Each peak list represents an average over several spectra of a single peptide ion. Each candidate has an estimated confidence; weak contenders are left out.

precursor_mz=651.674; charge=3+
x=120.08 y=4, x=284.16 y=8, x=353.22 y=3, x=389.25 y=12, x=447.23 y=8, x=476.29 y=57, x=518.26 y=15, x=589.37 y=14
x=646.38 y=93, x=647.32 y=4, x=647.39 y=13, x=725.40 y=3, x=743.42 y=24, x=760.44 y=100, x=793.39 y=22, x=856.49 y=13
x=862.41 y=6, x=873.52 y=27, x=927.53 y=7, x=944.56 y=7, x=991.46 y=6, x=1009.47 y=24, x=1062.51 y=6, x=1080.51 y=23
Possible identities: {"SPVYAQFSEALNGLSTIR": "confident"}
Mods: none; Chemical formula: C87H137N23O28; Calculated monoisotopic mass: 1952.0003 Da; Matched intensity: 76%; Bond coverage: 10 of 17; Residues whose order the peaks leave open: S1-V3, Q6-F7, S8-E9, N12-G13, T16-R18
Ion assignments: 389.25 y3, 476.29 y4, 589.37 y5, 760.44 y7, 873.52 y8, 944.56 y9, 284.16 b3, 447.23 b4, 518.26 b5, 793.39 b7, 1009.47 b9, 1080.51 b10, 743.42 y7-NH3, 856.49 y8-NH3, 927.53 y9-NH3, 862.41 b8-H2O, 991.46 b9-H2O, 120.08 Imm-F

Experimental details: The material is from Zea mays. The fragmentation method was CID.